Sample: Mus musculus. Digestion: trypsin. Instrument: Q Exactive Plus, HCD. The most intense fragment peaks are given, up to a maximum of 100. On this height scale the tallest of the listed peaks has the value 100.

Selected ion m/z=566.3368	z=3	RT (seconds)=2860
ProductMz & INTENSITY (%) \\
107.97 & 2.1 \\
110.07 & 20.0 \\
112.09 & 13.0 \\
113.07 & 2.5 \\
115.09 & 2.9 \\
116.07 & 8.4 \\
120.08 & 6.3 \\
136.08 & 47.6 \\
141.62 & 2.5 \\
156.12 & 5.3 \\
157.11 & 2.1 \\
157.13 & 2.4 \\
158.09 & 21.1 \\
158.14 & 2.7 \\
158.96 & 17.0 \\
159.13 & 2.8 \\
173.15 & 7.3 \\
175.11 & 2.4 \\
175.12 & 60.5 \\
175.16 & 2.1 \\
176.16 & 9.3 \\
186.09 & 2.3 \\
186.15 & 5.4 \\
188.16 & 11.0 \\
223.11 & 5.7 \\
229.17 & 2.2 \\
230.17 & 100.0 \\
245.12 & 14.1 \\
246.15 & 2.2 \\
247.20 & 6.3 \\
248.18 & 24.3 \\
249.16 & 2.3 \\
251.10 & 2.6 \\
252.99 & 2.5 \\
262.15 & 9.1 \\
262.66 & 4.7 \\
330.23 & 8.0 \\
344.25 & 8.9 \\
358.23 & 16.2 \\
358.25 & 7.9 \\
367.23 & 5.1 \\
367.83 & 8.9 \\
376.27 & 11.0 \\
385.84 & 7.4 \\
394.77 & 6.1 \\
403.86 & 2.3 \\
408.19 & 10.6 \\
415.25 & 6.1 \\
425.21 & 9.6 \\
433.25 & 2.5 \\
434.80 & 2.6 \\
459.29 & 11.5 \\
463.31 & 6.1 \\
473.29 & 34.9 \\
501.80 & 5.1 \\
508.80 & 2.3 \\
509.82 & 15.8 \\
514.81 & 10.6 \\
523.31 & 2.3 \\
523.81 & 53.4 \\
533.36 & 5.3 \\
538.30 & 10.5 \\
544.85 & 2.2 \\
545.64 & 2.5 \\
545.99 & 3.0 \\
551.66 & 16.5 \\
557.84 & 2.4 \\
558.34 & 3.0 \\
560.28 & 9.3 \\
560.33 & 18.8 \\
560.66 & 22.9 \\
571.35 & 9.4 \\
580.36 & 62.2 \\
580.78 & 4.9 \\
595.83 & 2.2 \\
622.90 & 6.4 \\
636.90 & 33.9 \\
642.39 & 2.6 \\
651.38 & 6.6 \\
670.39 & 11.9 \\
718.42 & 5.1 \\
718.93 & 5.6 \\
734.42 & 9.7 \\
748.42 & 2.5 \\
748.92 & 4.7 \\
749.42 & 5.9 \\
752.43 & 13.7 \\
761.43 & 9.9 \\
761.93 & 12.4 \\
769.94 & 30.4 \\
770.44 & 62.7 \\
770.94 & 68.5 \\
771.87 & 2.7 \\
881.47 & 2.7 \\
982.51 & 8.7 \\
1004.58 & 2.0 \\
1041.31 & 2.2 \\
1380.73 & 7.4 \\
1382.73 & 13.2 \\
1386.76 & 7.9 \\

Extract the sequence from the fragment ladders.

Precursor m/z 566.3368, charge 3+, neutral mass 1695.989 Da.

With water plus a proton (19.018) as the starting point, the y ladder from the C-terminus reads:
y1 175.12: +156.10 = R
y2 262.15: +87.03 = S
y3 425.21: +163.06 = Y
y4 538.30: +113.09 = L/I
y5 651.38: +113.08 = L/I
y6 752.43: +101.05 = T
y7 881.47: +129.04 = E
y8 982.51: +101.04 = T
Final y -> MH+: 714.49 = possibly K(+229.16) + Q, after taking off the terminal +229.16

The steps fix <gap 714.49>TETLLYSR, where a mass stands for residues that they leave open. L stands for leucine or isoleucine, which have the same mass.

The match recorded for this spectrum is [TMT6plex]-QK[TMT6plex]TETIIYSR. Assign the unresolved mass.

[TMT6plex]-QK[TMT6plex] accounts for the 714.49 gap (calc. 714.479).
Whole peptide: calculated 1695.993 Da, measured 1695.989.

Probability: 99%
Assigned peaks:
112.09	immonium R-NH3
136.08	immonium Y
157.11	y1-H2O+
158.09	y1-NH3+
175.12	y1+
223.11	int(YS-CO)
230.17	whole tag
245.12	y2-NH3+
251.10	int(YS)
262.15	y2+
330.23	a1+
358.23	b1+
358.25	b2++
408.19	y3-NH3+
425.21	y3+
473.29	b4++
514.81	b5-H2O++
523.81	b5++
538.30	y4+
560.33	prec-H2O+++
560.66	prec-NH3+++
571.35	b6-H2O++
580.36	b6++
636.90	b7++
651.38	y5+
670.39	y9++
718.42	b8++
734.42	y6-H2O+
752.43	y6+
881.47	y7+
982.51	y8+